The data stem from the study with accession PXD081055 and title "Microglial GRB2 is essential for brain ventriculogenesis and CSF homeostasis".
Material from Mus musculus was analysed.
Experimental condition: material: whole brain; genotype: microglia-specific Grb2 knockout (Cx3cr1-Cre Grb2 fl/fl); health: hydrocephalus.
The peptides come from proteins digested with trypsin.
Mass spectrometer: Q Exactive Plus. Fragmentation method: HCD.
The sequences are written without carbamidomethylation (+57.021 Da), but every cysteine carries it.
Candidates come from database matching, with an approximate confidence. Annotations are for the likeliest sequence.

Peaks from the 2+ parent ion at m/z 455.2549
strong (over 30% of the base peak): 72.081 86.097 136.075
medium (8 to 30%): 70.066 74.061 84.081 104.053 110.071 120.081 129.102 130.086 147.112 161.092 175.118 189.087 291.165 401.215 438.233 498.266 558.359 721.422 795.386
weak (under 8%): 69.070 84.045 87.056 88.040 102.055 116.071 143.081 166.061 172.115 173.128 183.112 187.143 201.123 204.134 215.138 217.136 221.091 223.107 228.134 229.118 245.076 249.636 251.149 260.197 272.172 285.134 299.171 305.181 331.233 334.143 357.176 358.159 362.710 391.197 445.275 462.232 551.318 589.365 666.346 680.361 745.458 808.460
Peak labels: 147.112 is y(1), 260.197 is y(2), 331.233 is y(3), 445.275 is y(4), 558.359 is y(5), 721.422 is y(6), 808.460 is y(7), 189.087 is b(2), 129.102 is y(1)-H2O, 130.086 is y(1)-NH3, 74.061 is a(1), 161.092 is a(2), 299.171 is internal LNA, 391.197 is internal YLN, 462.232 is internal YLNA, 84.081 is imm(K-NH3), 86.097 is imm(L/I), 87.056 is imm(N), 136.075 is imm(Y)
Rank 1: TSYLNALK, probability 0.99
Molecular formula: C41H68N10O13
Explained intensity: 48%
Bond coverage: 7 of 7
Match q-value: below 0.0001
From protein: FERM domain-containing protein 4A (Frmd4a, Q8BIE6)
Order not fixed by the main ion series: none
Probable co-eluting peptide: IDELFSGK [z=2] - 204.134 is y(2), 229.118 is b(2), 291.165 is y(3), 358.159 is b(3), 438.233 is y(4), 551.318 is y(5), 680.361 is y(6), 795.386 is y(7)